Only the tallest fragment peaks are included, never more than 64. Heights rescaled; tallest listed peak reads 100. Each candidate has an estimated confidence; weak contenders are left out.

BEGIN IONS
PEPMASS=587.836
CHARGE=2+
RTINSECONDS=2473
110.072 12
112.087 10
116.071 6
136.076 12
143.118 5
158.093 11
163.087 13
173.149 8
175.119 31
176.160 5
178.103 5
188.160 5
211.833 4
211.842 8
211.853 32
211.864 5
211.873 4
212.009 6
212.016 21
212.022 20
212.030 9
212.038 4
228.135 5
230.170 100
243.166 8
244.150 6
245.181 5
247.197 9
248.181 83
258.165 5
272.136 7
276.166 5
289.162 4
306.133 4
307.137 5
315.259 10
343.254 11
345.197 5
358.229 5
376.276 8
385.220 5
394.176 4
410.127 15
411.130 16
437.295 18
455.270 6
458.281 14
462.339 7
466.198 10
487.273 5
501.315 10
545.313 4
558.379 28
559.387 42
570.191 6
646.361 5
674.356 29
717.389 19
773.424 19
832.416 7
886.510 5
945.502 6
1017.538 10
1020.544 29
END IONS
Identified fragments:
230.170: whole tag
175.119: y1
674.356: b4
717.389: y6
773.424: b5
458.281: b2
343.254: b1
158.093: y1-NH3
112.087: immonium R-NH3
315.259: a1
501.315: y4
832.416: y7
272.136: y2-NH3
646.361: a4
385.220: y3-NH3
886.510: b6
545.313: b3
289.162: y2
Matches:
* [+229.1629]-IDSEVLNR - secure
PTMs: a TMT 6/10/11-plex tag on the N-terminus | Share of listed intensity explained: 36% | Cleavages seen: 7 of 7 | Precursor neutral mass: 1173.657 Da | Residues whose order the peaks leave open: none

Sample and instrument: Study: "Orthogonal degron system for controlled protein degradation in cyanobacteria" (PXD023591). The sample comes from Synechococcus elongatus PCC 7942 = FACHB-805. Sample details: strain: PCC 7942; method: TMT labelling, nanoLC-MS/MS Q Exactive HF-X, HCD DDA; mixed conditions: uninduced, 2 h induced, 4 h induced degron system (3 replicates each). Peptides were produced with trypsin as the protease.